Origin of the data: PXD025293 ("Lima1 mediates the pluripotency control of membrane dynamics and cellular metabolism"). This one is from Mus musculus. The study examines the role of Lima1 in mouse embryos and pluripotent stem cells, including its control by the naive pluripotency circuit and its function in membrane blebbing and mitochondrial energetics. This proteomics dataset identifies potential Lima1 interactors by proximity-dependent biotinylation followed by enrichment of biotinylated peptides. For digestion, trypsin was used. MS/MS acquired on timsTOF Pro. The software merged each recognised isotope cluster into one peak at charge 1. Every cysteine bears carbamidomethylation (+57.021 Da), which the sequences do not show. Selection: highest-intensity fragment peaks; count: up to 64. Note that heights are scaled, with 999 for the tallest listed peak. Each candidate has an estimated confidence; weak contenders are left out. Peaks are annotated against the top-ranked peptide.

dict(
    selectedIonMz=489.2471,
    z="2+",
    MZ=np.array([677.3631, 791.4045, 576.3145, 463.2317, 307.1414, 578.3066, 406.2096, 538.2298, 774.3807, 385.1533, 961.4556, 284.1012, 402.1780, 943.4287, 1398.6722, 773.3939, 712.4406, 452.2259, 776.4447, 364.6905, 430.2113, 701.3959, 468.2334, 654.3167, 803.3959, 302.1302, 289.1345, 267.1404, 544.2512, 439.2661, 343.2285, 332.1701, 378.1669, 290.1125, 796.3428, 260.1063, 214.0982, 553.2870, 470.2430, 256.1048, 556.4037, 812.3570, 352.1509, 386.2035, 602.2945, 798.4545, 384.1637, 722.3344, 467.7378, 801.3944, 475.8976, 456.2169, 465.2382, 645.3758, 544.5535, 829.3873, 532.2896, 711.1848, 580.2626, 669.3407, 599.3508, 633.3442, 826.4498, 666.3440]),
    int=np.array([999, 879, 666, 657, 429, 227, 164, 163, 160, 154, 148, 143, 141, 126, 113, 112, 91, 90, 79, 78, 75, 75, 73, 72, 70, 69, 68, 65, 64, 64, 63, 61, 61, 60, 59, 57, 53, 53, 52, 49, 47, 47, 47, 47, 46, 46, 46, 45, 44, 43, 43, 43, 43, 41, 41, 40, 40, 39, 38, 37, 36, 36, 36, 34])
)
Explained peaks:
| m/z | ion |
|---|---|
| 307.14 | y2 +CK |
| 406.21 | y3 +V |
| 463.23 | y4 +G |
| 576.31 | y5 +L |
| 677.36 | y6 +T |
| 791.40 | y7 +N |
| 402.18 | b3 +WNT |
| 290.11 | y2-17 |
| 773.39 | y7-18 |
| 774.38 | y7-17 |
| 284.10 | b2-17 |
| 384.16 | b3-18 |
| 385.15 | b3-17 |
| 654.32 | b6-17 |
| 260.11 | internal VC |
| 386.20 | internal NTLG |
| 430.21 | internal LGVC |
Candidate: WNTLGVCK (firm)
Precursor error: -0.4 ppm | Backbone bonds with an ion: 6 of 7 | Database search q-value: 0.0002 | Source protein: Small ribosomal subunit protein RACK1 (Rack1, P68040) | Location: 132-139 | Precursor neutral mass: 976.480 Da | Peptide ends: one end was not made by the enzyme | Order not shown by the fragments: C7-K8